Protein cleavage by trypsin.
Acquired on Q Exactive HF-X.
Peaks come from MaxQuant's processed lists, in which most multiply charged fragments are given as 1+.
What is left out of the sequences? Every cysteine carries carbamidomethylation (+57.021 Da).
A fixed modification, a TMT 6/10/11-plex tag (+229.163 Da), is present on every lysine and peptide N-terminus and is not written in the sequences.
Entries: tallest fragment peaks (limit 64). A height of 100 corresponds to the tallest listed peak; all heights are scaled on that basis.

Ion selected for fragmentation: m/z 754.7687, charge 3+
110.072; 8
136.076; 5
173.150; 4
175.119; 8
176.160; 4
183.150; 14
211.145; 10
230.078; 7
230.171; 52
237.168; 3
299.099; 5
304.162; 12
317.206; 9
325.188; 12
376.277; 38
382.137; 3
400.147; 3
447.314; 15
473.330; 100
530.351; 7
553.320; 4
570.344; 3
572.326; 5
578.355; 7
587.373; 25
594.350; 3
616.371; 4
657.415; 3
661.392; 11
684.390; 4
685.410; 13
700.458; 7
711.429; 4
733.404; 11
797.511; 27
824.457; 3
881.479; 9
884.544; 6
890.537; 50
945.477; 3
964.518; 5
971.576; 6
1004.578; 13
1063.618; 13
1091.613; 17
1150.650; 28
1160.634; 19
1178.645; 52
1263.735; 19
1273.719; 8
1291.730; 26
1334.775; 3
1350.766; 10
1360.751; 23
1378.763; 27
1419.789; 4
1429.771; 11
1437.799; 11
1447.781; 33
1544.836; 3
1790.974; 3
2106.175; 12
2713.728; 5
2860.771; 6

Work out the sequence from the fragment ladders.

A precursor at m/z 754.7687 with charge 3+ means a neutral mass of 2261.284 Da.

Reading from the C-terminal end, the y series starts at water plus a proton (19.018):
y1 376.277: +357.259 = K(+229.16)
y2 473.330: +97.053 = P
y3 587.373: +114.043 = N
y4 700.458: +113.085 = L/I
y5 797.511: +97.053 = P
y6 884.544: +87.033 = S
y7 971.576: +87.032 = S
From the final y ion to the full peptide (MH+): 1290.72 = a gap (residues unknown)

b ions in order from the N-terminus, measured from a proton (1.007):
b1 317.206: +316.199 = S with the terminal +229.16
b 890.537: +573.331 = a gap (residues unknown)
b 1004.578: +114.041 = N
b 1091.613: +87.035 = S
b 1178.645: +87.032 = S
b 1291.730: +113.085 = L/I
b 1378.763: +87.033 = S

Partial sequence: S<573.331>NSSLSSPLNPK. Each L may be isoleucine.

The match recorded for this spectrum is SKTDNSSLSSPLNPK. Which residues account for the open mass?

- K[+229.1629]TD: calculated 573.333, observed 573.331
Calculated mass 2261.284 Da; observed 2261.284 Da.

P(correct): 0.99
Ions assigned: 376.28 = y1 +K, 473.33 = y2 +P, 237.17 = y2++, 587.37 = y3 +N, 700.46 = y4 +L, 797.51 = y5 +P, 884.54 = y6 +S, 971.58 = y7 +S, 317.21 = b1 +S, 890.54 = b4 +KTD, 1004.58 = b5 +N, 1091.61 = b6 +S, 1178.65 = b7 +S, 1291.73 = b8 +L, 1378.76 = b9 +S, 733.40 = b10++ +S, 570.34 = y3-NH3, 1160.63 = b7-H2O, 1273.72 = b8-H2O, 1360.75 = b9-H2O, 1447.78 = b10-H2O, 1544.84 = b11-H2O, 1063.62 = a6, 1150.65 = a7, 1263.74 = a8, 1350.77 = a9, 183.15 = internal PL-CO, 211.15 = internal PL, 230.08 = internal DN, 325.19 = internal PLN, 230.17 = cleaved tag